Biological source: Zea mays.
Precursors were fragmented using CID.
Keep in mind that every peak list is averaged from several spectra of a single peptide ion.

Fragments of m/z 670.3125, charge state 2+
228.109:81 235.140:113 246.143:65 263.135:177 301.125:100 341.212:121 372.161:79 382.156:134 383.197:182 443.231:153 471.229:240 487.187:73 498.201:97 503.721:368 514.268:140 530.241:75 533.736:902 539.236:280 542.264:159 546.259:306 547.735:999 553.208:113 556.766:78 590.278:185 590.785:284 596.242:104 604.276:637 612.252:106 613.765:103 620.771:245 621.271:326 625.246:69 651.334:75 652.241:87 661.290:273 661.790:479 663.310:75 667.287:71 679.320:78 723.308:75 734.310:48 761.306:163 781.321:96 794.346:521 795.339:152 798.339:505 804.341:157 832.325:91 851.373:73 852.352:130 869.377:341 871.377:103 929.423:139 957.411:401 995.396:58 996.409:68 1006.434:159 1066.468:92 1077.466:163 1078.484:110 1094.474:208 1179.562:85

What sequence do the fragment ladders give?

The precursor's neutral mass is 1338.610 Da, given m/z 670.3125 and charge 2+.

y series, C-terminal end first, starting from the mass of water plus a proton (19.018):
y2 246.143: +227.125 = a gap that could be A + R, or L/I + N, or Q + V
y3 383.197: +137.054 = H
y4 546.259: +163.062 = Y
y5 661.290: +115.031 = D
y6 798.339: +137.049 = H
y7 869.377: +71.038 = A
y8 1006.434: +137.057 = H
y9 1077.466: +71.032 = A
The last y ion falls 262.15 short of MH+, which corresponds to a gap that could be V + Y

b series from the N-terminal end, starting value H+ (1.007):
b2 263.135: +262.128 = a gap that could be V + Y
b4 471.229: +208.094 = a gap that could be A + H
b5 542.264: +71.035 = A
b6 679.320: +137.056 = H
b7 794.346: +115.026 = D
b8 957.411: +163.065 = Y
b9 1094.474: +137.063 = H
Mass difference, last b ion to MH+ minus H2O: 227.13 = a gap that could be A + R, or L/I + N, or Q + V

From these steps alone: [262.128]AHAHDYH[227.125].

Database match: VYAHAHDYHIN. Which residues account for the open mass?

VY accounts for the 262.128 gap (calc. 262.132).
IN accounts for the 227.125 gap (calc. 227.127).
The peptide's calculated mass is 1338.611 Da.

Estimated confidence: 99%
Identified fragments: 235.14: a2; 246.14: y2; 263.14: b2; 301.13: int(YH); 372.16: int(YAH); 383.20: y3; 443.23: a4; 471.23: b4; 487.19: int(AHDY); 503.72: y8^2; 514.27: a5; 530.24: y9-H2O^2; 539.24: y9^2; 542.26: b5; 546.26: y4; 547.74: b9^2; 553.21: int(HDYH); 604.28: b10^2; 612.25: y10-NH3^2; 620.77: y10^2; 621.27: y10^2 isotope; 651.33: a6; 661.29: y5; 661.79: p-NH3^2; 679.32: b6; 781.32: y6-NH3; 794.35: b7; 795.34: b7 isotope; 798.34: y6; 851.37: y7-H2O; 852.35: y7-NH3; 869.38: y7; 929.42: a8; 957.41: b8; 1006.43: y8; 1066.47: a9; 1077.47: y9; 1078.48: y9 isotope; 1094.47: b9